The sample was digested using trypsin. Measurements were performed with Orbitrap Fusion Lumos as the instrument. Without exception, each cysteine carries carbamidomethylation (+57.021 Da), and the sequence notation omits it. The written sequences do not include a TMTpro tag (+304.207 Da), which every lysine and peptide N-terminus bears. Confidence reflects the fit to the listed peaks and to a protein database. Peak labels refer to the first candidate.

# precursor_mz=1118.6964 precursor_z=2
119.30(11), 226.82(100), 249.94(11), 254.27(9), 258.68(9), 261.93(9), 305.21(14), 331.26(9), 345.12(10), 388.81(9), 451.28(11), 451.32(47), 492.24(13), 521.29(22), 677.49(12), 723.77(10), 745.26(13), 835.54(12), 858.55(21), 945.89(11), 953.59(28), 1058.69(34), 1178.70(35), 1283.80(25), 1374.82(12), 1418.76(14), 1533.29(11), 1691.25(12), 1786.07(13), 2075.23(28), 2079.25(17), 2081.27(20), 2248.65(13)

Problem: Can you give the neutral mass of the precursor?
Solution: The calculation (m/z − 1.00728) × 2 returns 2235.378 Da.

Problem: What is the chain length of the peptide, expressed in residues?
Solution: 12 residues in total.

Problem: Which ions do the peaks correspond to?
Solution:
mz,ion
305.21,whole tag
451.32,y1
521.29,b2
677.49,y3
858.55,y10++
953.59,b3
1058.69,y7
1178.70,b5
1283.80,y9
1374.82,b7
1786.07,b11

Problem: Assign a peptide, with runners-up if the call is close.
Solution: TDKPQPVNALLK, confident

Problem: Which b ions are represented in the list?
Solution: b2, b3, b5, b7 and b11.

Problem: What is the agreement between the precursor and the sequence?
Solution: The calculated value is m/z 1118.6959, and the resulting error is +0.5 ppm.

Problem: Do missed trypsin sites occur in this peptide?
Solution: Missed sites: 0.

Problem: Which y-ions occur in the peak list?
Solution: y1, y3, y7, y9 and y10.